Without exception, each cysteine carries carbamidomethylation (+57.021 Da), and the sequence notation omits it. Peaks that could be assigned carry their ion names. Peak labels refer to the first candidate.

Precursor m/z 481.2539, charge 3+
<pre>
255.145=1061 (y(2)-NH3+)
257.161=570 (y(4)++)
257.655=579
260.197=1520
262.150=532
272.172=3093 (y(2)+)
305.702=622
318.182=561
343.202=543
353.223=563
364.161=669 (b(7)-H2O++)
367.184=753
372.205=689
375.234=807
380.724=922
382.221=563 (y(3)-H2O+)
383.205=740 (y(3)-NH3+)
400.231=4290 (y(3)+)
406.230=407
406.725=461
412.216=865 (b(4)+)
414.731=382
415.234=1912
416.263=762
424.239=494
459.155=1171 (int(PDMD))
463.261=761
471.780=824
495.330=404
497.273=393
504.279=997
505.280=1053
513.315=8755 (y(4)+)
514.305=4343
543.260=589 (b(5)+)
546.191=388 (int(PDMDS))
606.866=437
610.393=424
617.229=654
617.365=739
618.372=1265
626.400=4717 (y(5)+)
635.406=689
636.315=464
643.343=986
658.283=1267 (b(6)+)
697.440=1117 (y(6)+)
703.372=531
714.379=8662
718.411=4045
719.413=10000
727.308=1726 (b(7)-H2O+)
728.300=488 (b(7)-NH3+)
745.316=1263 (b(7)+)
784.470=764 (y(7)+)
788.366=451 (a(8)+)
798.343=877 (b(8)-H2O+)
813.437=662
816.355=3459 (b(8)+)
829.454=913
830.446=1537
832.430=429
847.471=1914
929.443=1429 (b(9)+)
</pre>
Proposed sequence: KAPDMDSALIQPR
Conf.: 99%
Modifications: none
Elemental formula: C61H104N18O20S
Calculated monoisotopic mass: 1440.7395 Da
Precursor error: +0.3 ppm
Matched intensity: 42%
Bonds covered: 8 of 12
Source protein: Uncharacterized protein (MXAN_0816, Q1DE44)
Species: Myxococcus xanthus
Precursor neutral mass: 1440.740 Da
Residues whose order the peaks leave open: K1-D4, P12-R13

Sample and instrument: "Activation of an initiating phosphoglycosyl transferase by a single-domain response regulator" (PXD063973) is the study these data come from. Sample: Myxococcus xanthus DK 1622. Protease used: trypsin. How were the spectra acquired? On Orbitrap Exploris 480, using HCD.